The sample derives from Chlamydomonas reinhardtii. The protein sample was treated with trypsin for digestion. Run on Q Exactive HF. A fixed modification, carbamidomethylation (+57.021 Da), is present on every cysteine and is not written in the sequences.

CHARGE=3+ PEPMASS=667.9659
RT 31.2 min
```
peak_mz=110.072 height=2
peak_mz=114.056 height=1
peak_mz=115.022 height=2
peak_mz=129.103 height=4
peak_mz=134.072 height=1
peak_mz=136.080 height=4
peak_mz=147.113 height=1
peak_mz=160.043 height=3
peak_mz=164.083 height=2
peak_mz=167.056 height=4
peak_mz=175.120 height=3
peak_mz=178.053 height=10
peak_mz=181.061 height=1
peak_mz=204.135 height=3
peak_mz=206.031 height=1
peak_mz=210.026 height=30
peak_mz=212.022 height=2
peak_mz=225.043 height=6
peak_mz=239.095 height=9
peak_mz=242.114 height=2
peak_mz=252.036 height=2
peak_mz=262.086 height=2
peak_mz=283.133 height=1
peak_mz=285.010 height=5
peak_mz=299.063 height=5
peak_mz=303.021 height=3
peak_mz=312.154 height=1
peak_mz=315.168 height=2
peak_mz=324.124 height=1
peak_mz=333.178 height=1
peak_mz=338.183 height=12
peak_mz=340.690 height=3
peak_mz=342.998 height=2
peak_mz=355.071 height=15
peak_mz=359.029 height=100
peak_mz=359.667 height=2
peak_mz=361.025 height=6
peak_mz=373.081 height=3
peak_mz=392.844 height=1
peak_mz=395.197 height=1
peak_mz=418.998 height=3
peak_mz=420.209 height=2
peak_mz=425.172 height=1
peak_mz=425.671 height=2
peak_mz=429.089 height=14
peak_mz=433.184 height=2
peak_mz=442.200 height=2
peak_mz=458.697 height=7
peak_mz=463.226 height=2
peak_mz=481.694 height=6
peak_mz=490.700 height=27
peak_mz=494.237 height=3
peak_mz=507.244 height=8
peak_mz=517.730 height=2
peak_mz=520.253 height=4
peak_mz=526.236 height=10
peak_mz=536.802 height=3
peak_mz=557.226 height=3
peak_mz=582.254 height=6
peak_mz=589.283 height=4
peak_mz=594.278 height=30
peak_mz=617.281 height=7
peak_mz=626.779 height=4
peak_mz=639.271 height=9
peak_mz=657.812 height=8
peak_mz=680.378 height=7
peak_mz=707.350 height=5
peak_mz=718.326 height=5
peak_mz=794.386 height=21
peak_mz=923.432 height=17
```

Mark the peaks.
147.113: y1+; 204.135: y2+; 333.178: y3+; 420.209: y4+; 507.244: y5+; 594.278: y6+; 707.350: y7+; 794.386: y8+; 923.432: y9+; 114.056: b1+; 242.114: b2+; 617.281: b5+; 718.326: b6+; 359.667: b6++; 433.184: b7++; 490.700: b8++; 129.103: y1-H2O+; 481.694: b8-H2O++; 639.271: b11-H2O++; 315.168: a3+; 589.283: a5+; 110.072: Imm-H

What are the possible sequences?
[Acetyl]-AQTHHTM[Oxidation]DVESLSSSEGK (prob. 0.99)